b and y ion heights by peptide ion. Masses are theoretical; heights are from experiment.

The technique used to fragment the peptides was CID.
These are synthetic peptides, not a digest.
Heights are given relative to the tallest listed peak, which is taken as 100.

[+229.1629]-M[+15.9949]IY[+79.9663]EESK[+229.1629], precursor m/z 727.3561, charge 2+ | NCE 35
376.276 35 y1
377.206 55 b1
463.308 100 y2
490.290 18 b2
539.257 1 y6^2
592.350 46 y3
721.393 6 y4
862.362 23 b4
964.423 49 y5
991.405 50 b5
1077.507 97 y6
1078.437 53 b6

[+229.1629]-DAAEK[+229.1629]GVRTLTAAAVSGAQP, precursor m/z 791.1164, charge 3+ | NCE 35
872.447 12 y10
907.530 41 b14^2
957.065 76 b15^2
1000.581 24 b16^2
1029.091 18 b17^2
1064.610 100 b18^2
1128.639 53 b19^2
1129.662 12 b7

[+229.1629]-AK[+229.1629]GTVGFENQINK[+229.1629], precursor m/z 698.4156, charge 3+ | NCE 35
301.207 1 b1
329.736 2 b2^2
358.247 2 b3^2
376.276 12 y1
408.771 12 b4^2
458.305 15 b5^2
486.816 13 b6^2
487.777 7 y6^2
490.319 55 y2
560.350 23 b7^2
603.403 39 y3
624.871 53 b8^2
639.356 1 y9^2
658.465 4 b2
681.893 31 b9^2
715.487 4 b3
731.461 24 y4
745.922 100 b10^2
802.464 43 b11^2
816.534 3 b4
845.504 18 y5
859.486 17 b12^2
897.020 3 y12^2
915.603 6 b5
972.624 5 b6
974.547 7 y6
1119.693 3 b7
1121.615 2 y7
1178.637 5 y8
1248.735 5 b8
1362.778 2 b9

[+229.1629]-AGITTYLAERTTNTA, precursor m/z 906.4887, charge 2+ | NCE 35
301.207 13 b1
358.229 29 b2
471.313 38 b3
572.361 22 b4
653.372 32 b10^2
663.342 44 y6
671.336 3 y12^2
673.408 28 b5
703.896 19 b11^2
727.878 7 y13^2
754.420 18 b12^2
756.389 4 y14^2
792.385 29 y7
811.441 74 b13^2
836.472 50 b6
861.965 100 b14^2
863.422 59 y8
949.556 50 b7
976.506 34 y9
1020.593 33 b8
1139.569 29 y10
1149.635 43 b9
1240.617 33 y11
1305.736 2 b10
1341.664 70 y12
1406.784 2 b11
1454.749 10 y13
1507.832 2 b12
1511.770 33 y14
1621.875 2 b13

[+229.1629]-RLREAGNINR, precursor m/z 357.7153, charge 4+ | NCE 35
145.085 1 y2^2
175.119 69 y1
193.639 11 b1^2
201.627 20 y3^2
219.157 7 b3^3
250.181 7 b2^2
258.648 7 y4^2
262.171 37 b4^3
285.850 16 b5^3
287.159 16 y5^2
289.162 62 y2
304.857 33 b6^3
310.502 21 y8^3
322.677 13 y6^2
328.232 30 b3^2
342.872 100 b7^3
348.197 32 y9^3
380.566 17 b8^3
386.271 15 b1
387.199 8 y7^2
392.753 14 b4^2
402.246 31 y3
418.581 83 b9^3
428.272 12 b5^2
456.782 50 b6^2
465.249 32 y8^2
499.355 12 b2
513.804 62 b7^2
516.289 9 y4
521.791 10 y9^2
570.346 8 b8^2
573.310 5 y5
627.367 6 b9^2
644.347 7 y6
655.456 1 b3

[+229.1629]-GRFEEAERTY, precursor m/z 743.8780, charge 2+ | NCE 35
283.129 3 y2
287.192 2 b1
424.727 9 b5^2
439.230 51 y3
443.293 16 b2
449.201 1 y7^2
460.245 7 b6^2
522.735 1 y8^2
524.767 13 b7^2
568.273 7 y4
590.361 11 b3
600.786 16 y9^2
602.817 94 b8^2
639.310 100 y5
653.341 55 b9^2
719.404 53 b4
768.352 42 y6
848.446 70 b5
897.395 8 y7
919.484 8 b6
1044.463 26 y8
1048.526 63 b7
1200.564 1 y9

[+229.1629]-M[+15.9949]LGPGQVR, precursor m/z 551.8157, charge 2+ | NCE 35
175.119 30 y1
230.137 30 y4^2
274.187 11 y2
377.206 58 b1
402.246 2 y3
459.267 2 y4
490.290 52 b2
547.311 3 b3
556.320 12 y5
613.342 78 y6
644.364 2 b4
701.385 10 b5
726.426 100 y7
829.444 54 b6
928.512 62 b7

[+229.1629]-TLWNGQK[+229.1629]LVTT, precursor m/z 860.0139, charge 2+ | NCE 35
331.218 8 b1
444.302 12 b2
630.381 12 b3
643.885 36 b7^2
700.427 72 b8^2
744.424 11 b4
749.961 100 b9^2
790.524 8 y5
800.485 56 b10^2
801.446 28 b5
918.582 2 y6
929.504 6 b6
975.604 12 y7
1089.646 15 y8
1275.726 13 y9
1286.762 1 b7
1388.810 7 y10
1399.846 1 b8

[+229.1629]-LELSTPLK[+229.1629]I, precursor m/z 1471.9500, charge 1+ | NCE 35
472.297 7 b2
489.360 6 y2
585.381 8 b3
672.413 10 b4
699.497 59 y4
773.461 19 b5
800.544 15 y5
870.513 2 b6
887.576 13 y6
983.597 12 b7
1000.660 25 y7
1129.703 16 y8
1340.855 100 b8

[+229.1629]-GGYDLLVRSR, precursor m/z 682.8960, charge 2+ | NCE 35
262.151 3 y2
287.192 1 b1
344.213 2 b2
418.252 3 y3
507.276 3 b3
511.293 3 y8^2
517.320 2 y4
539.804 3 y9^2
552.324 7 b8^2
595.840 21 b9^2
622.303 100 b4
630.405 5 y5
735.387 3 b5
743.489 61 y6
848.472 6 b6
858.516 4 y7
947.540 9 b7
1021.579 1 y8
1078.600 1 y9
1103.641 4 b8
1190.673 7 b9

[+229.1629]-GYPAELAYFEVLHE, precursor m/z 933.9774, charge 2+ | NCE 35
285.119 7 y2
287.192 1 b1
398.203 5 y3
450.255 7 b2
497.272 4 y4
547.308 12 b3
618.345 5 b4
625.309 2 y10^2
626.314 4 y5
660.827 1 y11^2
709.354 3 y12^2
747.387 19 b5
773.383 6 y6
790.885 6 y13^2
860.472 100 b6
1007.483 4 y8
1094.572 18 b8
1120.567 4 y9
1241.640 7 b9
1249.610 2 y10
1320.647 1 y11
1370.683 13 b10
1417.700 4 y12
1469.751 19 b11
1582.835 26 b12

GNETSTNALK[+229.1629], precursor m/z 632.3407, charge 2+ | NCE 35
301.114 11 b3
376.276 100 y1
402.162 8 b4
482.287 7 y7^2
489.360 79 y2
546.809 14 y8^2
560.397 38 y3
590.242 13 b6
603.830 10 y9^2
674.440 29 y4
704.285 7 b7
775.488 36 y5
862.520 24 y6
888.406 20 b9
963.567 14 y7
1092.610 1 y8

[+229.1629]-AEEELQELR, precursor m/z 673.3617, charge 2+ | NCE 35
273.156 4 y4^2
288.203 59 y2
301.207 8 b1
417.246 3 y3
430.250 19 b2
545.304 5 y4
559.292 25 b3
658.388 37 y5
688.335 48 b4
787.431 22 y6
801.419 25 b5
916.473 20 y7
929.478 28 b6
1045.516 15 y8
1058.520 100 b7
1171.604 21 b8